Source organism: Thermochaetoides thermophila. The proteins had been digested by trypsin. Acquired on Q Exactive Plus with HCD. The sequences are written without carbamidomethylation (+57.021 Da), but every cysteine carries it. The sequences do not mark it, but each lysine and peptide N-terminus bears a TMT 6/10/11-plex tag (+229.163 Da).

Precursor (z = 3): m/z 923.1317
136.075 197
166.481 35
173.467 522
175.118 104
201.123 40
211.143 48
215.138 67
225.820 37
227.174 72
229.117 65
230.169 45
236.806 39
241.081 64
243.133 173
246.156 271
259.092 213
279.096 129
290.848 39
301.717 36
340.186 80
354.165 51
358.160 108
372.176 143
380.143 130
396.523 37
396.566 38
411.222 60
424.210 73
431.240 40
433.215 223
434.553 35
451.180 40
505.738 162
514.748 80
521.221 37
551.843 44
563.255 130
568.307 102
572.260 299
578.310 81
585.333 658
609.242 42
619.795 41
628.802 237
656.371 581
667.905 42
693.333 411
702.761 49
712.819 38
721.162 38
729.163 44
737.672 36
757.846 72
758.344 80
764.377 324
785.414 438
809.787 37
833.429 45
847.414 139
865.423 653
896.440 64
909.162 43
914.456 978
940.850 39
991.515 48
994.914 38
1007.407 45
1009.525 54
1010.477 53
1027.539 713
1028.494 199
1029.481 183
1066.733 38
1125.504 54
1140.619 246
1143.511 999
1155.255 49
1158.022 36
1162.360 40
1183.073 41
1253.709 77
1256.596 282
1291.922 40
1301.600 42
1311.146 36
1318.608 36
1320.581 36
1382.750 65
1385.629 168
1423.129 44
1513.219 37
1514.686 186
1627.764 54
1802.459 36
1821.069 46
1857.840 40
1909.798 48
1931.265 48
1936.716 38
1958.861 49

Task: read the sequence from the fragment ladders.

Precursor neutral mass is 2766.373 Da (m/z 923.1317, charge state 3+).

y ions, from the C-terminus, starting at water plus a proton (19.018):
y1 175.118: +156.100 = R
y2 246.156: +71.038 = A
y 585.333: +339.177 = an unresolved gap
y 656.371: +71.038 = A
y 785.414: +129.043 = E
y 914.456: +129.042 = E
y 1027.539: +113.083 = L/I
y 1140.619: +113.080 = L/I
y 1253.709: +113.090 = L/I
y 1382.750: +129.041 = E
Interval from the last y ion to the full peptide (MH+): 1384.63 = an unresolved gap

b series, N-terminal residue first, counted from a proton (1.007):
b2 431.240: +430.233 = a gap that could be N + S, after taking off the terminal +229.16
b3 578.310: +147.070 = F
b4 693.333: +115.023 = D
b5 764.377: +71.044 = A
b6 865.423: +101.046 = T
b7 1028.494: +163.071 = Y
b8 1143.511: +115.017 = D
b9 1256.596: +113.085 = L/I
b10 1385.629: +129.033 = E
b11 1514.686: +129.057 = E
b12 1627.764: +113.078 = L/I

Result: (430.233 Da)FDATYDLEELLLEEA(339.177 Da)AR, incomplete where a mass is shown. L is written for L/I.

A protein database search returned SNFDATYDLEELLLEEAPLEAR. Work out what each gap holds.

The gap of 430.233 is (tmt)-SN, calculated 430.238.
The gap of 339.177 is PLE, calculated 339.179.
Calculated mass 2766.380 Da; observed 2766.373 Da.

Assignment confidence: secure, 99%
Fragment ions: {"b8": 1143.511, "y8": 914.456, "y9": 1027.539, "y5": 585.333, "b6": 865.423, "y6": 656.371, "y7": 785.414, "b4": 693.333, "b5": 764.377, "b9": 1256.596, "y2": 246.156, "y10": 1140.619, "int(EE)": 259.092, "b7": 1028.494, "Y immonium": 136.075, "b11": 1514.686, "int(LE)": 243.133, "b10": 1385.629, "int(LEE)": 372.176, "b6-H2O": 847.414, "int(TYD)": 380.143, "int(YD)": 279.096, "int(DLE)": 358.160, "y1": 175.118, "y5-NH3": 568.307, "b3": 578.310, "int(PLE)": 340.186, "y11": 1253.709, "int(LL)": 227.174, "int(LE-CO)": 215.138, "y12": 1382.750, "int(DL)": 229.117, "y8-H2O": 896.440, "int(EE-H2O)": 241.081, "int(EAPL)": 411.222, "b8-H2O": 1125.504, "b12": 1627.764, "y9-H2O": 1009.525, "b7-H2O": 1010.477, "int(LEE-H2O)": 354.165, "int(PL)": 211.143, "cleaved tag": 230.169, "int(DL-CO)": 201.123, "b2": 431.240, "int(DATY)": 451.180, "int(YDLE)": 521.221}